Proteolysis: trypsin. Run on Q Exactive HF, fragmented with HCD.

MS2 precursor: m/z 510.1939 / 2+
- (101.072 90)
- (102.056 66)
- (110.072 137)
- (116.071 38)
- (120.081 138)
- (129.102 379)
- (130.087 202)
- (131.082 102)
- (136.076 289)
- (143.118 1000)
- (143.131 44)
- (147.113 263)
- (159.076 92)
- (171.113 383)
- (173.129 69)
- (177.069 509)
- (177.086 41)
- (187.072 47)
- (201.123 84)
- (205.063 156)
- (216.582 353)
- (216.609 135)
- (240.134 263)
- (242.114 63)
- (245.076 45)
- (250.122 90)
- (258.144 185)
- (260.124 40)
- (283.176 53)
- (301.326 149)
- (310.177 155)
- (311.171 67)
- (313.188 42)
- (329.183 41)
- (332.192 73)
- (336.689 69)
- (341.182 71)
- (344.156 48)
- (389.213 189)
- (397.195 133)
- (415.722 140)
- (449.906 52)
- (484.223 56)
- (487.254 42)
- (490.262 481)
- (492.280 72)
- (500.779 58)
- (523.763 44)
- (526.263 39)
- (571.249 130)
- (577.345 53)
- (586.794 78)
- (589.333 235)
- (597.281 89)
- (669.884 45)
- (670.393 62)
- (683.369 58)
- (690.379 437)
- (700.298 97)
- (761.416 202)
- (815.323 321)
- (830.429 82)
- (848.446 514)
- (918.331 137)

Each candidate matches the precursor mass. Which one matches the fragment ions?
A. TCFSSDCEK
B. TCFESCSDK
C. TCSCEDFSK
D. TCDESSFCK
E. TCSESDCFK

It's D: TCDESSFCK.

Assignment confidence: 0.99
Assigned peaks: 102.056 -> imm(E) | 120.081 -> imm(F) | 129.102 -> y1-H2O | 130.087 -> y1-NH3 | 147.113 -> y1 | 177.069 -> a2 | 205.063 -> b2 | 250.122 -> y2 | 397.195 -> y3 | 484.223 -> y4 | 571.249 -> y5 | 700.298 -> y6 | 815.323 -> y7 | 918.331 -> y8
Likely interfering peptide: GLSATVTGGQK (2+, m/z 509.78): 171.113 -> b2 | 258.144 -> b3 | 329.183 -> b4 | 332.192 -> y3 | 389.213 -> y4 | 490.262 -> y5 | 589.333 -> y6 | 690.379 -> y7 | 761.416 -> y8 | 848.446 -> y9